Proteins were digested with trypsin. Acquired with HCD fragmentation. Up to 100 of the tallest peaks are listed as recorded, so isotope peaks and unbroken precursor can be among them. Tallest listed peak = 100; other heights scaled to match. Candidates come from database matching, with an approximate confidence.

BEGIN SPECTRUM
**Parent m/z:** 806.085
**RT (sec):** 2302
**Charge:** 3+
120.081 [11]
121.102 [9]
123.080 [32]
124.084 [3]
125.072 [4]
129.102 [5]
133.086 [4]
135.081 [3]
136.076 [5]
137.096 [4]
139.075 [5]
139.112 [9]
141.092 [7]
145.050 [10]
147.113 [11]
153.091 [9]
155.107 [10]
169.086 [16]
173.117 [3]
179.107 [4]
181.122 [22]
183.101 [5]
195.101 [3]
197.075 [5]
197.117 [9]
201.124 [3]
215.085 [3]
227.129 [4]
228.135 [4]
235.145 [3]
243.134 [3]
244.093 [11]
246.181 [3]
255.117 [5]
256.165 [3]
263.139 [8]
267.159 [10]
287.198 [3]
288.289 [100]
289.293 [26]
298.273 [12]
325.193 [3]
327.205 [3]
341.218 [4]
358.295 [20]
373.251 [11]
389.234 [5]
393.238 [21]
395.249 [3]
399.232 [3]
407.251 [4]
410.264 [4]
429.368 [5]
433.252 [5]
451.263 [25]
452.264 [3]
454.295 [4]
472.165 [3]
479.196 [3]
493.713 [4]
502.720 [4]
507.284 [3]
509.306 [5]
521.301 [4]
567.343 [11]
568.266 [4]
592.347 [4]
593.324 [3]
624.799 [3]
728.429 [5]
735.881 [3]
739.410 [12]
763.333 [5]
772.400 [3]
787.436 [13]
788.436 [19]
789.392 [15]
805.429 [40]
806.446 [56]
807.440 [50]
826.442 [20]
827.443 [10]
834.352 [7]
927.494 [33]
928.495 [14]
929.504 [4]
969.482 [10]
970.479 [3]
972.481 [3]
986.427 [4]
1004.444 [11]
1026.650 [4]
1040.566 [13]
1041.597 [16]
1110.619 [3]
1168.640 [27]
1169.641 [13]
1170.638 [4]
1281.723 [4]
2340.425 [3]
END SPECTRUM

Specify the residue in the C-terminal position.
K (lysine).

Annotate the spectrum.
147.113: y_1 +K | 246.181: y_2 +V | 521.301: y_5 +AGF | 592.347: y_6 +A | 739.410: y_7 +F | 826.442: y_8 +S | 927.494: y_9 +T | 1040.566: y_10 +I | 1168.640: y_12 +GA | 1281.723: y_13 +L | 263.139: b_2 +VY | 763.333: b_8 | 834.352: b_9 +A | 129.102: y_1-H2O | 433.252: y_4-NH3 | 1004.444: b_11-H2O | 235.145: a_2 | 244.093: internal-N[Deamidated]GA | 120.081: immonium F | 136.076: immonium Y | 827.443: y_8 M+1 | 928.495: y_9 M+1 | 929.504: y_9 M+2 | 1169.641: y_12 M+1 | 1170.638: y_12 M+2

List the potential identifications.
VYN[Deamidated]GAADAASTLLGAITSFAAGFVK (99%)

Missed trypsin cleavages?
No missed sites.

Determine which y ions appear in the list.
y1, y2, y5, y6, y7, y8, y9, y10, y12 and y13.

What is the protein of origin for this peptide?
Reduced folate transporter (SLC19A1, P41440), residues 304 to 328.